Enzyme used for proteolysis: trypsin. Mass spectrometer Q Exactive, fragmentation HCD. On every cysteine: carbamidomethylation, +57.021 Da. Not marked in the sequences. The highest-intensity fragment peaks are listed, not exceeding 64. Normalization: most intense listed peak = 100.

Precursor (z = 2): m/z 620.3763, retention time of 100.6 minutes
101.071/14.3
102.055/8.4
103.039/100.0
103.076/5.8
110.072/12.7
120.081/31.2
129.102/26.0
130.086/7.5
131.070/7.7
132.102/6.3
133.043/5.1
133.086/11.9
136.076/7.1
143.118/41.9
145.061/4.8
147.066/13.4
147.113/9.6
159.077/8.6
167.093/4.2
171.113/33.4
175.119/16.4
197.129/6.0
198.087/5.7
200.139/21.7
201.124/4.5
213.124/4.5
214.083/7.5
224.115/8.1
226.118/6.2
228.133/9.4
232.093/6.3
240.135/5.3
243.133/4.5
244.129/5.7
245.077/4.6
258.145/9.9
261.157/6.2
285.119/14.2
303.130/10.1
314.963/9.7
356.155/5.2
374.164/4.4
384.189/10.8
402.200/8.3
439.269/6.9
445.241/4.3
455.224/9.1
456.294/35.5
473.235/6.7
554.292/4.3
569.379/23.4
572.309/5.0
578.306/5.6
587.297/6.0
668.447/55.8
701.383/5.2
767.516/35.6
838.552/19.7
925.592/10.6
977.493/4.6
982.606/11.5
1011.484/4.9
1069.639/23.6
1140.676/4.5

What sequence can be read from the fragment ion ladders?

The neutral mass of the precursor (m/z 620.3763, 2+) is 1238.738 Da.

We read the y series from the C-terminus, starting from water plus a proton (19.018):
y1 175.119: +156.101 = R
y? 456.294: +281.175 = a gap, not read here
y? 569.379: +113.085 = L/I
y? 668.447: +99.068 = V
y? 767.516: +99.069 = V
y? 838.552: +71.036 = A
y? 925.592: +87.040 = S
y? 982.606: +57.014 = G
y? 1069.639: +87.033 = S
y? 1140.676: +71.037 = A
From the last y ion up to MH+: 99.07 = V

The b-ion series, read from the N-terminus, with a start of 1.007 (one proton):
b2 171.113: +170.106 = possibly A + V, or G + L/I (order not shown)
b3 258.145: +87.032 = S
b5 402.200: +144.055 = possibly G + S (order not shown)
b6 473.235: +71.035 = A
b7 572.309: +99.074 = V

Result: VASGSAVVL<281.175>R, incomplete where a mass is shown. Each L may be isoleucine.

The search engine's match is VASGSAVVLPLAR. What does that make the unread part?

The gap of 281.175 is PLA, calculated 281.174.
Whole peptide: calculated 1238.735 Da, measured 1238.738.

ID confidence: 99%
Interpreted peaks: 143.118 (a2), 145.061 (internal SG), 159.077 (internal AS), 171.113 (b2), 175.119 (y1), 214.083 (internal SGS-H2O), 232.093 (internal SGS), 240.135 (b3-H2O), 258.145 (b3), 303.130 (internal ASGS), 384.189 (b5-H2O), 402.200 (b5), 439.269 (y4-NH3), 445.241 (a6), 455.224 (b6-H2O), 456.294 (y4), 473.235 (b6), 554.292 (b7-H2O), 569.379 (y5), 572.309 (b7), 668.447 (y6), 767.516 (y7), 838.552 (y8), 925.592 (y9), 982.606 (y10), 1069.639 (y11), 1140.676 (y12)